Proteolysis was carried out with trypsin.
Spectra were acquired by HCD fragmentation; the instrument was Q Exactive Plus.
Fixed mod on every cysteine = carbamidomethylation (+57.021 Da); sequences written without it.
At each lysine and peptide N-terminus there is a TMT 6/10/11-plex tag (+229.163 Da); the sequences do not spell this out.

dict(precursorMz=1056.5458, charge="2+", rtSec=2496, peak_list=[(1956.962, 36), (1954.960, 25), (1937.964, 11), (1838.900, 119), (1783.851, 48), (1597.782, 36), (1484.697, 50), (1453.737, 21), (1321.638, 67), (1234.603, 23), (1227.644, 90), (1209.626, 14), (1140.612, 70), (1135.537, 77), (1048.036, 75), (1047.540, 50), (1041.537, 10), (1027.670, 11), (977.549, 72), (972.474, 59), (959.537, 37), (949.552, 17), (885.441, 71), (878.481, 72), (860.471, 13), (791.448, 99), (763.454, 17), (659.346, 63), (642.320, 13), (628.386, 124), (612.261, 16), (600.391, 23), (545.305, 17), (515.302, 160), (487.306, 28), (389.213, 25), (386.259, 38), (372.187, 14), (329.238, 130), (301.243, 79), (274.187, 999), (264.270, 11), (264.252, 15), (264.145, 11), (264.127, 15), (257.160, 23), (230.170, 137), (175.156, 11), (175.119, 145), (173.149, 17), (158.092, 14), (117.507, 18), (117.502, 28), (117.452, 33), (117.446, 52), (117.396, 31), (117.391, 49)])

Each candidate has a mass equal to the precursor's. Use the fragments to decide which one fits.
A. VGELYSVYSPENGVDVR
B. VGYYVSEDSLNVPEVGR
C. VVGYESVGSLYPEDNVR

A = VGELYSVYSPENGVDVR. The number of matched b and y ions is 25 for A, 5 for B and 6 for C.

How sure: 99%
Fragment ions: 158.092 y1-NH3; 175.119 y1; 230.170 tag ion; 257.160 y2-NH3; 274.187 y2; 301.243 a1; 329.238 b1; 372.187 y3-NH3; 386.259 b2; 389.213 y3; 487.306 a3; 515.302 b3; 545.305 y5; 600.391 a4; 612.261 int PENGVD; 628.386 b4; 642.320 y6-NH3; 659.346 y6; 763.454 a5; 791.448 b5; 860.471 b6-H2O; 878.481 b6; 885.441 y8; 949.552 a7; 959.537 b7-H2O; 972.474 y9; 977.549 b7; 1047.540 parent-H2O 2+; 1048.036 parent-NH3 2+; 1135.537 y10; 1140.612 b8; 1209.626 b9-H2O; 1227.644 b9; 1234.603 y11; 1321.638 y12; 1453.737 b11; 1484.697 y13; 1597.782 y14; 1783.851 y16; 1838.900 b15; 1937.964 b16